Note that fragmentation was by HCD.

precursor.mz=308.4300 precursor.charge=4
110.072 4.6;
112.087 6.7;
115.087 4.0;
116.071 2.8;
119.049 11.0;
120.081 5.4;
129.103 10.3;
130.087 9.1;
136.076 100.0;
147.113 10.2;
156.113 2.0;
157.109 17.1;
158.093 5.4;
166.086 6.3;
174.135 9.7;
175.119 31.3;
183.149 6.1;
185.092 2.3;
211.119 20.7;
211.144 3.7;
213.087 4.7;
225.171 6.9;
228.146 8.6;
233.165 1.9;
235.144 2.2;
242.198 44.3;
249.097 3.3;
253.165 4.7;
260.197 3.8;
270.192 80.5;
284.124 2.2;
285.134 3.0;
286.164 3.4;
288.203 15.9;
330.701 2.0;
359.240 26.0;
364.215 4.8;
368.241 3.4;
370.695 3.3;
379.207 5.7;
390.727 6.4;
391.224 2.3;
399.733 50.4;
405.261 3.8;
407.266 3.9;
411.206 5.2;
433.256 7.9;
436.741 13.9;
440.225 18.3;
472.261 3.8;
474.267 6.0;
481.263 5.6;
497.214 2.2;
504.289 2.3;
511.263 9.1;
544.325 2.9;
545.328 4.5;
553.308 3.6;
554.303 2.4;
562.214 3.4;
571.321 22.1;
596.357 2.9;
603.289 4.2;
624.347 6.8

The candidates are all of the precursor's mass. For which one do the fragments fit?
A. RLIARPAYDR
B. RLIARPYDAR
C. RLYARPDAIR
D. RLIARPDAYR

C, that is, RLYARPDAIR.

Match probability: 90%
Fragment matches:
mz,ion
112.09,immonium R-NH3
136.08,immonium Y
157.11,y1-H2O
158.09,y1-NH3
175.12,y1
185.09,internal PD-CO
213.09,internal PD
228.15,internal AR
242.20,a2
253.17,b2-NH3
270.19,b2
284.12,internal PDA
286.16,y5++
288.20,y2
330.70,b5++
359.24,y3
364.22,y6++
390.73,y7-H2O++
391.22,y7-NH3++
399.73,y7++
405.26,a3
433.26,b3
436.74,b7++
440.23,internal ARPD
472.26,b8++
474.27,y4
481.26,y8++
504.29,b4
553.31,y5-H2O
571.32,y5